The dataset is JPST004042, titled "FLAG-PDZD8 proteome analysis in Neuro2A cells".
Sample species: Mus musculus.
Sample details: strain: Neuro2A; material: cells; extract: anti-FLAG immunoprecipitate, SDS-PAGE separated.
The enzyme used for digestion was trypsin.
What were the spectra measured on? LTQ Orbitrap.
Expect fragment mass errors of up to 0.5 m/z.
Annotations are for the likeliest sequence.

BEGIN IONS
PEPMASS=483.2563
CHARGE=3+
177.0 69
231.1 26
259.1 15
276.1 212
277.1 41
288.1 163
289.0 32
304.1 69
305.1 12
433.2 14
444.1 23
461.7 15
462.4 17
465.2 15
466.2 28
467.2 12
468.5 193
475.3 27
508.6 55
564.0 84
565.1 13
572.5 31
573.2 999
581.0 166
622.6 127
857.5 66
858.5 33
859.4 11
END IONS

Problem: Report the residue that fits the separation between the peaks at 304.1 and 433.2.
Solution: The gap comes to 129.1. The residue that fits is glutamate (E), residue mass 129.0.

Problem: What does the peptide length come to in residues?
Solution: 11 residues in total.

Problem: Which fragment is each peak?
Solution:
288.1,y2 +LR
444.1,y7++
508.6,y8++ +E
573.2,y9++ +E
622.6,y10++ +V
304.1,b2 +(cam)-FV
433.2,b3 +E
581.0,b9++
564.0,y9-H2O++
177.0,a1
276.1,a2

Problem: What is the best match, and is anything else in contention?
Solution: (cam)-FVEEQNLKDLR 0.85; alternatively something else 0.15